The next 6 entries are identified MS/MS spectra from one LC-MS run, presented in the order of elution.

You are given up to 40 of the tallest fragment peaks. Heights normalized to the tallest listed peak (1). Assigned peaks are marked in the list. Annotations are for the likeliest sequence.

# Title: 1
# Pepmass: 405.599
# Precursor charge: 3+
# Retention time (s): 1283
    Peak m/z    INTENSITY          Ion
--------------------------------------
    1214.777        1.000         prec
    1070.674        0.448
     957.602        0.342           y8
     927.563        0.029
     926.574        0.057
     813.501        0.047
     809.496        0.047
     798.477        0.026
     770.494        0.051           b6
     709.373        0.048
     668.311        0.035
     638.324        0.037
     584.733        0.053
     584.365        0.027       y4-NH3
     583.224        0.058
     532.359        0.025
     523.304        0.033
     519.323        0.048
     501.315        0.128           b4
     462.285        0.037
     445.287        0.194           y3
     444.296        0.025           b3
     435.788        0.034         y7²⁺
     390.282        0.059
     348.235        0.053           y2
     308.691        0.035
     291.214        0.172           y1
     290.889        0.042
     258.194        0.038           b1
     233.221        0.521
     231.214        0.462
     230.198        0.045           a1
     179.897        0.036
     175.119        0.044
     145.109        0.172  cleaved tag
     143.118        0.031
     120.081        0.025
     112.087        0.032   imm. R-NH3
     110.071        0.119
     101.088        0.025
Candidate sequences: {"(+144.10)-LSVGIRPGK(+144.10)": "near certain"}
Molecular formula: C49[13C]6H99N15[15N]2O13; Monoisotopic mass: 1213.7750 Da; Share of listed intensity explained: 49%

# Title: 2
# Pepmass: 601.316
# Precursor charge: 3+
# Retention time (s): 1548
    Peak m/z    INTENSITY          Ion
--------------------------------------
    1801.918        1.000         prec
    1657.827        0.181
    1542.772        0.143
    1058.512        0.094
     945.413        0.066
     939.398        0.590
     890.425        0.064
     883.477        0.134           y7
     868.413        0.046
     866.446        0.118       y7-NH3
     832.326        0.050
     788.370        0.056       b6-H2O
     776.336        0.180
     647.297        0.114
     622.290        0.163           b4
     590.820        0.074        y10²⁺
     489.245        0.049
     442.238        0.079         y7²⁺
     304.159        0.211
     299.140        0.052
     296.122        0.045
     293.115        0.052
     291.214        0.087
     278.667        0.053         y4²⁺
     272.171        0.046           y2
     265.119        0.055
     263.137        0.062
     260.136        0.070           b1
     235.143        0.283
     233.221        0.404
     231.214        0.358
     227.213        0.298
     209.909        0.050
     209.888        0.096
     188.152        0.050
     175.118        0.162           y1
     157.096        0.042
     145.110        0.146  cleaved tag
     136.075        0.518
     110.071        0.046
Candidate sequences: {"(+144.10)-DFTNPSLPTEQRPR": "very likely"}
Molecular formula: C75[13C]3H124N23[15N]O25; Monoisotopic mass: 1800.9240 Da; Share of listed intensity explained: 33%

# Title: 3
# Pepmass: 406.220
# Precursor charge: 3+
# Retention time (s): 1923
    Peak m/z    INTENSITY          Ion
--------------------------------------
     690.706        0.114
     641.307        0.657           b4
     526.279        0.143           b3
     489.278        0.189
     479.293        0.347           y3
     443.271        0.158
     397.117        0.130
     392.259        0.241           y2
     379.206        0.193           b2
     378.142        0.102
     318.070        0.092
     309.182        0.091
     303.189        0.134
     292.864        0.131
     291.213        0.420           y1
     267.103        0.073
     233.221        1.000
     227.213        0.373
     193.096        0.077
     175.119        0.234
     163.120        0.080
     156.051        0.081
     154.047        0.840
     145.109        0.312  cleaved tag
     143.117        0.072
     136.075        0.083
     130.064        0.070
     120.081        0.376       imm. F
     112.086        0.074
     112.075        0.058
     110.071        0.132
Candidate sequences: {"(+144.10)-FSFDPSTK(+144.10)": "near certain"}
Molecular formula: C51[13C]6H85N11[15N]2O16; Monoisotopic mass: 1215.6379 Da; Share of listed intensity explained: 38%

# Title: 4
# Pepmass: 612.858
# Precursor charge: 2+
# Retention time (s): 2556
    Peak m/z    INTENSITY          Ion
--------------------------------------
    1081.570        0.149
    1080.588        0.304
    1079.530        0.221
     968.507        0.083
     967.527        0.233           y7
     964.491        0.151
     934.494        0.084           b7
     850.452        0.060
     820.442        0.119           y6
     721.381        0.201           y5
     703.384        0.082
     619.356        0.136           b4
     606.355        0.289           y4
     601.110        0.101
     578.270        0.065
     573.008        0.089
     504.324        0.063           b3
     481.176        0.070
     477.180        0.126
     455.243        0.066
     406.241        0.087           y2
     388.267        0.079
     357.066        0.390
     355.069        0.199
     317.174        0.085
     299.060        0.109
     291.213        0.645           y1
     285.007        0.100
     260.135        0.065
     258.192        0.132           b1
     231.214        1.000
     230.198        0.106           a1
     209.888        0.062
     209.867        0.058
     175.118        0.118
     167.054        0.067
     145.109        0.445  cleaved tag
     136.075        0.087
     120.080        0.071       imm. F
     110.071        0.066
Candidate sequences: {"(+144.10)-LFVDSLDK(+144.10)": "near certain"}
Molecular formula: C51[13C]6H93N11[15N]2O16; Monoisotopic mass: 1223.7005 Da; Share of listed intensity explained: 39%
Probably mixed in: (+144.10)-DNFGVWSVR, charge 2, m/z 612.32; its peaks: y1 at 175.118, b4 at 578.270, y6 at 703.384, y7 at 850.452, y8 at 964.491

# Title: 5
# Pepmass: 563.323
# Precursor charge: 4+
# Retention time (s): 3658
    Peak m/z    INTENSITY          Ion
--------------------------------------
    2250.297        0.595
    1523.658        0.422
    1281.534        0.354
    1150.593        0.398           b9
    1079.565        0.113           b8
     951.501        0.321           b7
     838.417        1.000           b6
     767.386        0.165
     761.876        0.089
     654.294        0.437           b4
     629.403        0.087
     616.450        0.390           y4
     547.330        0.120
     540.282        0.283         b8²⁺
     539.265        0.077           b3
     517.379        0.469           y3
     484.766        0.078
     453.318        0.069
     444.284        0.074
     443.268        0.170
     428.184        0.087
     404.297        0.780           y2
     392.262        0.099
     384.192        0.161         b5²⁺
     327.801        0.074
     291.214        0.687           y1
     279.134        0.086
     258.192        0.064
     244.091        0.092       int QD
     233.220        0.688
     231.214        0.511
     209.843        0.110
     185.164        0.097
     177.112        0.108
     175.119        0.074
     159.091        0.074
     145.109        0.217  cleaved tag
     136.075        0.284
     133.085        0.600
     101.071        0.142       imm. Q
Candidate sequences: {"(+144.10)-EHQDLALQAAQDGIVLLK(+144.10)": "near certain"}
Molecular formula: C94[13C]6H168N26[15N]2O30; Monoisotopic mass: 2249.2623 Da; Share of listed intensity explained: 52%

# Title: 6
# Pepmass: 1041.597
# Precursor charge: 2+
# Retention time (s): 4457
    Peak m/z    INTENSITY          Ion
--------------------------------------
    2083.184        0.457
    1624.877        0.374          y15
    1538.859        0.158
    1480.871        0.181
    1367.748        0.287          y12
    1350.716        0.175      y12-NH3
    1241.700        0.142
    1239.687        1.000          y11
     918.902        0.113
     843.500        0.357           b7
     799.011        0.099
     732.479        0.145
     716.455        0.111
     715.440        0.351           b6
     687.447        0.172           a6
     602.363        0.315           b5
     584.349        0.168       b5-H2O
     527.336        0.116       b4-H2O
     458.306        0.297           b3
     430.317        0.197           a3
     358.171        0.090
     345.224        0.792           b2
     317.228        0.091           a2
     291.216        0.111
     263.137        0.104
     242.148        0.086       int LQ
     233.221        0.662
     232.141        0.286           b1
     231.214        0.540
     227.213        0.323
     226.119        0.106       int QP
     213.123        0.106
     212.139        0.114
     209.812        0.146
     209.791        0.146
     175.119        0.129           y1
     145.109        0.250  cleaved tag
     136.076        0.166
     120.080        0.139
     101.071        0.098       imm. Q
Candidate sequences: {"(+144.10)-SLISGLQPEEVLVLDAVR": "very likely"}
Molecular formula: C90[13C]3H160N23[15N]O29; Monoisotopic mass: 2081.1854 Da; Share of listed intensity explained: 58%

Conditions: The study's record names Triticum aestivum and Triticum turgidum subsp. durum. Amylase/trypsin inhibitors (ATIs) were silenced in common wheat (Bobwhite, by RNAi) and durum wheat (Svevo, by CRISPR-Cas9 editing), and controls and silenced lines were compared by several LC-MS/MS quantitation approaches. In this iTRAQ dataset each durum or common wheat repetition combined the control cultivar (two channels) and one silenced line (two channels) in a 4-plex, fractionated into 12 high-pH fractions. Experimental condition: material: wholemeal flour (grain); extract: total extractable protein (50% 1-propanol, Tris-HCl, DTT), tryptic peptides; itraq mix: control cultivar (114, 116) and ATI-silenced line (115, 117). Proteins were cut into peptides with trypsin. Instrument of acquisition: Q Exactive HF.